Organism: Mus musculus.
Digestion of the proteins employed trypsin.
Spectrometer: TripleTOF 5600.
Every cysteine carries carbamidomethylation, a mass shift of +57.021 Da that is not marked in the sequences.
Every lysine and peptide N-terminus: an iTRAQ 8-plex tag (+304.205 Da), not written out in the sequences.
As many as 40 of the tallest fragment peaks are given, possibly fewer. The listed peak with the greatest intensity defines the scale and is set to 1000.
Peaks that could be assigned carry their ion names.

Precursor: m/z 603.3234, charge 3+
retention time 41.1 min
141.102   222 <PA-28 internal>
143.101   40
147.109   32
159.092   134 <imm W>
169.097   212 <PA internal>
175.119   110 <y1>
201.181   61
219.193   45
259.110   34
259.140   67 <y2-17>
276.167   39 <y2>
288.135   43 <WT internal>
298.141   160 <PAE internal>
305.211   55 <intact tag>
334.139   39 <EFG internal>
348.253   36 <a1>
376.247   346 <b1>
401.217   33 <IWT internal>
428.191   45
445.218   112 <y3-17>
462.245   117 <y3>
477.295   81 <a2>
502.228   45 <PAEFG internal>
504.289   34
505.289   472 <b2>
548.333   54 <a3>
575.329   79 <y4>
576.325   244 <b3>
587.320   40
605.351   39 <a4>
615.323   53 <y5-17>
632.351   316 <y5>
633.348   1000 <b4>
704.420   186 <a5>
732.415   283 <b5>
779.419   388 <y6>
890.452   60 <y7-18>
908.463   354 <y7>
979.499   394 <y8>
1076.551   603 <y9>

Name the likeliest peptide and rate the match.
AEAGVPAEFGIWTR - very strong

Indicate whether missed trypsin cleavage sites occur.
The peptide contains none.